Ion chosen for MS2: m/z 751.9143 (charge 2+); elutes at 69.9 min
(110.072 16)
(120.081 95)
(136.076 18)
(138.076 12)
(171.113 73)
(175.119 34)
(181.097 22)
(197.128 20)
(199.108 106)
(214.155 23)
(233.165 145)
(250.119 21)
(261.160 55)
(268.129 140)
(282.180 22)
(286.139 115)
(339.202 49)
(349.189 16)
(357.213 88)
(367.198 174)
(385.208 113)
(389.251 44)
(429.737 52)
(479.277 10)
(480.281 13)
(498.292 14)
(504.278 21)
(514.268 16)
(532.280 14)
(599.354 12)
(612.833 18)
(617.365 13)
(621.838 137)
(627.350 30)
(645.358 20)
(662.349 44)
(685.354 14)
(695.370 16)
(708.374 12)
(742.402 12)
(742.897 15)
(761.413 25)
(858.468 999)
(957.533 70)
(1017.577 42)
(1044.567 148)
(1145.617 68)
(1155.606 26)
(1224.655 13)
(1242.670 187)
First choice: LFPTSVPVSADLTR
Reliability: secure, 99%
Alternative assignments: none found
Chemical formula: C68H111N17O21
Theoretical neutral mass: 1501.8140 Da
Bonds covered: 11 of 13
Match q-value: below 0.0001
Protein match: ErfK/YbiS/YcfS/YnhG family protein (Pden_2581, A1B574)
Position in protein: 109-122
Stretches of unproven order: S9-A10, L12-T13
Ions assigned:
m/z 120.081: immonium F
m/z 171.113: PT-CO internal
m/z 175.119: y1
m/z 181.097: PT-H2O internal
m/z 197.128: VP internal
m/z 199.108: PT internal
m/z 233.165: a2
m/z 261.160: b2
m/z 268.129: PTS-H2O internal
m/z 286.139: PTS internal
m/z 385.208: PTSV internal
m/z 389.251: y3
m/z 429.737: y8 2+
m/z 479.277: y9 2+
m/z 504.278: y4
m/z 612.833: y12-H2O 2+
m/z 617.365: a6
m/z 621.838: y12 2+
m/z 627.350: b6-H2O
m/z 645.358: b6
m/z 662.349: y6
m/z 695.370: y13 2+
m/z 761.413: y7
m/z 858.468: y8
m/z 957.533: y9
m/z 1044.567: y10
m/z 1145.617: y11
m/z 1224.655: y12-H2O
m/z 1242.670: y12

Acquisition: The sample was sourced from Paracoccus denitrificans SD1. Proteolytic enzyme: trypsin. Data were collected with HCD fragmentation on Orbitrap Exploris 480.